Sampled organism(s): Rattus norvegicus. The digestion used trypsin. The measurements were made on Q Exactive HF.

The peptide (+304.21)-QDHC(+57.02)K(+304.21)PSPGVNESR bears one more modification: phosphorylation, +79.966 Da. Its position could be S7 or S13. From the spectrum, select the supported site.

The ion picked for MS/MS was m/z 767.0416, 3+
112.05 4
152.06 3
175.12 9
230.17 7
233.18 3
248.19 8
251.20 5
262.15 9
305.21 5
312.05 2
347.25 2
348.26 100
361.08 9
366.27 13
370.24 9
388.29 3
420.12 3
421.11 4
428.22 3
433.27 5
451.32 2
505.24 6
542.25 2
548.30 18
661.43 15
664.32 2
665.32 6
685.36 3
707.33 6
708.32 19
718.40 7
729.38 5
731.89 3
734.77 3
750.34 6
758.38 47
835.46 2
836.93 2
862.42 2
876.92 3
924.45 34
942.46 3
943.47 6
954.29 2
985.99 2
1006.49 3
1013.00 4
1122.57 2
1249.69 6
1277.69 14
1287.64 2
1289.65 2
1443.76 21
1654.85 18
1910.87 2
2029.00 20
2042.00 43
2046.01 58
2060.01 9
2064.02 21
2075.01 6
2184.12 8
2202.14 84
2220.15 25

y2 at 262.15, y4 at 505.24 and y7 at 758.38 can be explained by S7 but not by S13. The modification lies on S7, hence (+304.21)-QDHC(+57.02)K(+304.21)PS(+79.97)PGVNESR.

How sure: 99%
Assigned peaks: y1 (175.12), y2 (262.15), intact tag (305.21), b1 (433.27), y4 (505.24), b2 (548.30), b3 (685.36), y7 (758.38), y9-H3PO4 (924.45), a5 (1249.69), b5 (1277.69), b7-H3PO4 (1443.76)